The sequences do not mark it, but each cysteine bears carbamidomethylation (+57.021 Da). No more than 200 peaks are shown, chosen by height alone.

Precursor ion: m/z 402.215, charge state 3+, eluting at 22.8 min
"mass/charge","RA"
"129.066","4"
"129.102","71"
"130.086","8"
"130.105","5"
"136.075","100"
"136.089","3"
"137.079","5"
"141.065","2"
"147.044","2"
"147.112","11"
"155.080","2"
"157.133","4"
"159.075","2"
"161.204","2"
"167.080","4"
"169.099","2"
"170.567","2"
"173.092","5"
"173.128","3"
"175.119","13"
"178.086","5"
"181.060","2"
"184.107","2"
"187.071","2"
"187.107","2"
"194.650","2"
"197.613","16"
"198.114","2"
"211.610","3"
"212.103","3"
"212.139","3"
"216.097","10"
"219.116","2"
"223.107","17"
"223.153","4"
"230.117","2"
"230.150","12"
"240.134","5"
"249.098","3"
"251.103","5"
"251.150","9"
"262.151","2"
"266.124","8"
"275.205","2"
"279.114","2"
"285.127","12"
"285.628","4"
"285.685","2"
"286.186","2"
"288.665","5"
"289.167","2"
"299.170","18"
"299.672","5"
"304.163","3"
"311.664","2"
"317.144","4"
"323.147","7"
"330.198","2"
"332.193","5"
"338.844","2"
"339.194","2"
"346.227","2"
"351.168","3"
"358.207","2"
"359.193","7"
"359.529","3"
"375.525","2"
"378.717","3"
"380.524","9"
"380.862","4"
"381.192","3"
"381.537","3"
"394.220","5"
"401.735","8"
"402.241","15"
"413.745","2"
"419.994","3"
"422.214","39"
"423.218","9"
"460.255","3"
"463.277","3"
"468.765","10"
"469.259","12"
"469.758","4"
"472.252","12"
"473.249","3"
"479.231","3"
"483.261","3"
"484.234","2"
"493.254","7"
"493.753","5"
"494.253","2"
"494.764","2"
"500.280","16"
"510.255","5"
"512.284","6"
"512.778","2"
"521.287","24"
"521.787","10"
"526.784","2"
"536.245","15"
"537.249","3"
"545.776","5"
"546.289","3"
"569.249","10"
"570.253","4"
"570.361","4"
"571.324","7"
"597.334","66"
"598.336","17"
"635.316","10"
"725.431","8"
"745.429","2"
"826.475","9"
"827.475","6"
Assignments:
ion	m/z
y1	175.119
y2	304.163
y4	500.280
y5	597.334
y5^2+	299.170
y6	725.431
y7	826.475
y7^2+	413.745
y9^2+	521.287
b2	251.103
y4-NH3	483.261
y8-H2O^2+	468.765
y8-NH3^2+	469.259
y9-H2O^2+	512.284
y9-NH3^2+	512.778
a2	223.107
a3	351.168
internal-TK-H2O	212.139
internal-SQ	216.097
internal-TK	230.150
internal-SQT	317.144
internal-QTK	358.207
imm(Y)	136.075
imm(Y) M+1	137.079
y5^2+ M+1	299.672
y8-NH3^2+ M+1	469.758
y9^2+ M+1	521.787
y5 M+1	598.336
y7 M+1	827.475
Candidate: YSQTKPPVER
Confidence in the match: firm
Modifications: none | Formula: C53H85N15O17 | Monoisotopic mass: 1203.6248 Da | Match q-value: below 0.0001 | Organism: Cricetulus griseus | Precursor neutral mass: 1203.623 Da | Stretches of unproven order: P7-V8

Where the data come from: The sample analysed here came from Cricetulus griseus. The sample: strain: CHO-K1 (monoclonal antibody producing); material: cells; medium: SFM-II; treatment: temperature shift to 31 °C. The digesting enzyme was trypsin. Data were collected with HCD fragmentation on Orbitrap Eclipse.